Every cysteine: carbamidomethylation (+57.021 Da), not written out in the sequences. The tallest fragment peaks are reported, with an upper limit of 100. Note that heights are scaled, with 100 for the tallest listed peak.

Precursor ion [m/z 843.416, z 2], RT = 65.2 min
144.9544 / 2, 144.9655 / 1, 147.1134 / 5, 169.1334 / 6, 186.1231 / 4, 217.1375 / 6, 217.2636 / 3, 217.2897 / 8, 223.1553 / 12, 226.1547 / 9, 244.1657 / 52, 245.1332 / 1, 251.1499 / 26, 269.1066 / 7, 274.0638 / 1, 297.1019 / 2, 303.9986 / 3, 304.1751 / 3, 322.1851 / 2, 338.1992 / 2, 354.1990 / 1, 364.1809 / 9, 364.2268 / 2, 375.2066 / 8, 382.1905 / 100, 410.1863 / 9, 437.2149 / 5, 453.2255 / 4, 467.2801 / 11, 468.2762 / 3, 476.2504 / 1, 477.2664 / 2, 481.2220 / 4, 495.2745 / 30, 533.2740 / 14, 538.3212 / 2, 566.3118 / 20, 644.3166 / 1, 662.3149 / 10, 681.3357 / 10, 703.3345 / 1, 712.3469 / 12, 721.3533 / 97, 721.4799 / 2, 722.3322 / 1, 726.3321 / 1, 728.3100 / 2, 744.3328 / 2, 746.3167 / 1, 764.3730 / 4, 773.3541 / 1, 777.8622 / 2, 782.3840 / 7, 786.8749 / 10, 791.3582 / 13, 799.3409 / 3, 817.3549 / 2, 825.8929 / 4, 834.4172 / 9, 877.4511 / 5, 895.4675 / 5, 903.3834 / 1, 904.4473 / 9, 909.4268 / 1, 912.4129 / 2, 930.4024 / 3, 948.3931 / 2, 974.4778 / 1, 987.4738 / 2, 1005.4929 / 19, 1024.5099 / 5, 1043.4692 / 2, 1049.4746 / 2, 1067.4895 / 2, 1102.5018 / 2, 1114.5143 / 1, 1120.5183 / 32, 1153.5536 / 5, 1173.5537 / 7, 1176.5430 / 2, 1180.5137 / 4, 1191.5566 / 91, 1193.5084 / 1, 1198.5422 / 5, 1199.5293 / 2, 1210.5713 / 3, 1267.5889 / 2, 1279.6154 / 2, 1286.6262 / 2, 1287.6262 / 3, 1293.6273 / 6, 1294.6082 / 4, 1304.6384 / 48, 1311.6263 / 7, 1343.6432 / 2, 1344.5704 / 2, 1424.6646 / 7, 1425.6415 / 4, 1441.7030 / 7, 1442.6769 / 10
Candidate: LMHLADTIEEGTMPK
ID confidence: confident, 99%
Modifications: none
Molecular formula: C72H120N18O24S2
Calculated mass: 1684.8164 Da
Share of listed intensity explained: 86%
Protein's organism: Danio rerio
Observed mass: 1684.817 Da
Explained peaks:
- 147.11: y1
- 217.14: a2
- 223.16: internal HL-CO
- 226.15: y2-H2O
- 244.17: y2
- 245.13: b2
- 251.15: internal HL
- 269.11: internal MH
- 322.19: internal HLA
- 354.20: a3
- 364.18: b3-H2O
- 375.21: y3
- 382.19: b3
- 437.21: internal HLAD
- 453.23: internal MHLA
- 467.28: a4
- 476.25: y4
- 477.27: b4-H2O
- 495.27: b4
- 533.27: y5
- 566.31: b5
- 644.32: y6-H2O
- 662.31: y6
- 681.34: b6
- 712.35: y13-H2O++
- 721.35: y13++
- 764.37: b7-H2O
- 773.35: y7-H2O
- 777.86: y14-H2O++
- 782.38: b7
- 786.87: y14++
- 791.36: y7
- 834.42: p-H2O++
- 877.45: b8-H2O
- 895.47: b8
- 904.45: y8
- 987.47: y9-H2O
- 1005.49: y9
- 1024.51: b9
- 1102.50: y10-H2O
- 1120.52: y10
- 1153.55: b10
- 1173.55: y11-H2O
- 1191.56: y11
- 1210.57: b11
- 1286.63: y12-H2O
- 1287.63: y12-NH3
- 1293.63: b12-H2O
- 1304.64: y12
- 1311.63: b12
- 1424.66: b13-H2O
- 1441.70: y13
- 1442.68: b13

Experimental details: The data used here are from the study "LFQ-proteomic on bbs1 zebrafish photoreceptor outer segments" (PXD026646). The sample under study is from Danio rerio. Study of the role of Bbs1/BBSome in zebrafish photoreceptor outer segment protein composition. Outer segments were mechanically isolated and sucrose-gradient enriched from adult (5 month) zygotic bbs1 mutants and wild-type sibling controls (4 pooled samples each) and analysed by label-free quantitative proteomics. Recorded for this sample: material: photoreceptor outer segments (retina); genotype: bbs1 knockout; time: adult, 5 months; extract: sucrose gradient enriched outer segments. Digestion was done with trypsin. Run on Q Exactive HF, fragmented with HCD.